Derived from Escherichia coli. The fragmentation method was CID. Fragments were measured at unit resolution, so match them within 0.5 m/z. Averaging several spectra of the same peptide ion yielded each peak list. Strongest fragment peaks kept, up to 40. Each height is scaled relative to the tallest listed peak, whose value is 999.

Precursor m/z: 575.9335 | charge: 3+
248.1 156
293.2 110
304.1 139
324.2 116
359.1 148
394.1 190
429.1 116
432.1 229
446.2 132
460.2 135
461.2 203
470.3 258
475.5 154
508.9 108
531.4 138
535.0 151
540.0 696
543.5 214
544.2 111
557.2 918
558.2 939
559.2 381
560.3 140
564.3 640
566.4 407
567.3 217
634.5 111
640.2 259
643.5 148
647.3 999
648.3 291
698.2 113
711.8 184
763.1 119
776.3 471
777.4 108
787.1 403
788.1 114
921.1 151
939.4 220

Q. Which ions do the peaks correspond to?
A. y2 +ER = 304.1 | y3 +Q = 432.1 | y5 +SQ = 647.3 | y5++ = 324.2 | y6 +E = 776.3 | y7 +Y = 939.4 | y7++ = 470.3 | y8++ +M[Oxidation] = 544.2 | y10++ +QA = 643.5 | b6 = 640.2 | b7 +M[Oxidation] = 787.1 | b7++ = 394.1 | b8++ +Y = 475.5 | b9++ +E = 540.0 | b12++ +SQQ = 711.8 | b9-H2O++ = 531.4 | y5 13C = 648.3 | y6 13C = 777.4 | b7 13C = 788.1

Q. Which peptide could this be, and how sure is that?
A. LAQQQAM[Oxidation]YESQQER
How sure: 99%
Other possibilities: -